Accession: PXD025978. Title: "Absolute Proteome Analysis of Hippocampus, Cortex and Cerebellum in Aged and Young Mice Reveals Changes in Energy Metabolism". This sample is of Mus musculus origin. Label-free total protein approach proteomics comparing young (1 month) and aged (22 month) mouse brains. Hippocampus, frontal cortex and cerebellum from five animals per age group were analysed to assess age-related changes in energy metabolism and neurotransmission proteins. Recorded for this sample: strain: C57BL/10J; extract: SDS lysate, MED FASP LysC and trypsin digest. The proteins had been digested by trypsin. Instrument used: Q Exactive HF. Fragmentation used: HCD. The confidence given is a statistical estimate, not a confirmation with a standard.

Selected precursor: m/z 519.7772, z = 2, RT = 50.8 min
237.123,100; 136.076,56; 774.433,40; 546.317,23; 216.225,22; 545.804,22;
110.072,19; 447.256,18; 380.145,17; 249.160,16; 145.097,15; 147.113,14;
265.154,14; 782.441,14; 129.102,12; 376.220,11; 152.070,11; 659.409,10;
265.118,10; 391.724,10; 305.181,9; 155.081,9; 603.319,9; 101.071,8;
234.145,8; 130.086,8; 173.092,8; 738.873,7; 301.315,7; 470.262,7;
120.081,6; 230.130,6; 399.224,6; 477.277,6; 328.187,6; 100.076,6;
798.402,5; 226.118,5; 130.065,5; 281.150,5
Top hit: TYDLVAAASK - 0.99
PTMs: none | Theoretical neutral mass: 1037.5393 Da | Intensity explained: 58% | Protein match: Guanylate cyclase soluble subunit beta-1 (Gucy1b1, O54865) | Species: Mus musculus
Assigned peaks:
237.123,100 [a2]; 136.076,56 [imm Y]; 774.433,40 [y8]; 546.317,23 [n/a]; 216.225,22 [n/a]; 545.804,22 [n/a];
110.072,19 [n/a]; 447.256,18 [y5]; 380.145,17 [b3]; 249.160,16 [n/a]; 145.097,15 [n/a]; 147.113,14 [y1];
265.154,14 [y6-NH3^2+]; 782.441,14 [n/a]; 129.102,12 [y1-H2O]; 376.220,11 [y4]; 152.070,11 [n/a]; 659.409,10 [y7];
265.118,10 [b2]; 391.724,10 [n/a]; 305.181,9 [y3]; 155.081,9 [n/a]; 603.319,9 [n/a]; 101.071,8 [n/a];
234.145,8 [y2]; 130.086,8 [y1-NH3]; 173.092,8 [n/a]; 738.873,7 [n/a]; 301.315,7 [n/a]; 470.262,7 [n/a];
120.081,6 [n/a]; 230.130,6 [n/a]; 399.224,6 [internal DLVA]; 477.277,6 [n/a]; 328.187,6 [internal DLV]; 100.076,6 [n/a];
798.402,5 [n/a]; 226.118,5 [n/a]; 130.065,5 [n/a]; 281.150,5 [n/a]